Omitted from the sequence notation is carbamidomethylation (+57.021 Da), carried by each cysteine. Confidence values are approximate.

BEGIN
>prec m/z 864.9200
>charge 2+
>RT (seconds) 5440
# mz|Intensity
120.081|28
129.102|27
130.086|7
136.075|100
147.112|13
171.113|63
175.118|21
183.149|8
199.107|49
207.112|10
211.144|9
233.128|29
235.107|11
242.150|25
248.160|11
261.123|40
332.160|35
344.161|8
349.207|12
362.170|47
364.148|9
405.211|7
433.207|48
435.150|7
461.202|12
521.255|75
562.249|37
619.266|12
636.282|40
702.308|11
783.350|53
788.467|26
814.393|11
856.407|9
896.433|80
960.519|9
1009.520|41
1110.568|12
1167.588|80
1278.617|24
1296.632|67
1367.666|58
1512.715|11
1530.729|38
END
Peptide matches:
- TPYAEGTILFN[Deamidated]GDTTK: 0.99
Molecular formula: C77H117N17O28 | Calculated monoisotopic mass: 1727.8254 Da | Precursor error: +0.0 ppm | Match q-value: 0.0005 | Protein: Contactin-associated protein-like 2 (Cntnap2, A0A2B4SVV2) | Position in protein: 663-678 | Protein's organism: Stylophora pistillata | Order not fixed by the main ion series: G12-D13
Marked peaks: imm F (120.081) | y1-H2O (129.102) | y1-NH3 (130.086) | imm Y (136.075) | y1 (147.112) | a2 (171.113) | b2 (199.107) | internal YA-CO (207.112) | internal PY-CO (233.128) | internal YA (235.107) | y2 (248.160) | internal PY (261.123) | internal PYA (332.160) | b3-H2O (344.161) | y3 (349.207) | b3 (362.170) | internal YAE (364.148) | a4 (405.211) | b4 (433.207) | internal FN[Deamidated]GD (435.150) | internal PYAE (461.202) | y5 (521.255) | b5 (562.249) | b6 (619.266) | y6 (636.282) | b7-H2O (702.308) | y7 (783.350) | y15^2+ (814.393) | precursor-NH3^2+ (856.407) | y8 (896.433) | y9 (1009.520) | y10 (1110.568) | y11 (1167.588) | y12-H2O (1278.617) | y12 (1296.632) | y13 (1367.666) | y14-H2O (1512.715) | y14 (1530.729)

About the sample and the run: Proteolysis: trypsin. Data were collected on Q Exactive HF.